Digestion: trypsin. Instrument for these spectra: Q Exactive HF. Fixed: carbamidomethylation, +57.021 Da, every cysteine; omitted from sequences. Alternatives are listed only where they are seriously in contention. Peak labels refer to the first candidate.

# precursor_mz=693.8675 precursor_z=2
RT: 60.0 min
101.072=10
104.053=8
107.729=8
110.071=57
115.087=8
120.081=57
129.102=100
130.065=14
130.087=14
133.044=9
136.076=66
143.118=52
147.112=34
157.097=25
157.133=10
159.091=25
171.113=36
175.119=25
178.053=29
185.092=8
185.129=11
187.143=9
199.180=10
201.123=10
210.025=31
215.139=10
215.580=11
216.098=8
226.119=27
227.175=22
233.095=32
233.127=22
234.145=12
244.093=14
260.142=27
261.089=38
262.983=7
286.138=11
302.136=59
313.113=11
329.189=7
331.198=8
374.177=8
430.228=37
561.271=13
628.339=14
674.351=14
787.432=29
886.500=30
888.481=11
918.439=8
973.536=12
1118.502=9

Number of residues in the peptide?
Number of residues: 13.

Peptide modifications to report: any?
Negative.

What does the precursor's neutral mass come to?
1385.720 Da, i.e. (m/z − 1.00728) × 2.

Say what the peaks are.
imm. Q 101.07 | imm. M 104.05 | a2 143.12 | b2 171.11 | b3 286.14 | y3 302.14 | y4 430.23 | y5 561.27 | y6 674.35 | y7 787.43 | y8 886.50 | y9 973.54

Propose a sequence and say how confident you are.
AVDQSVLLMKPDA
Posterior probability: 0.99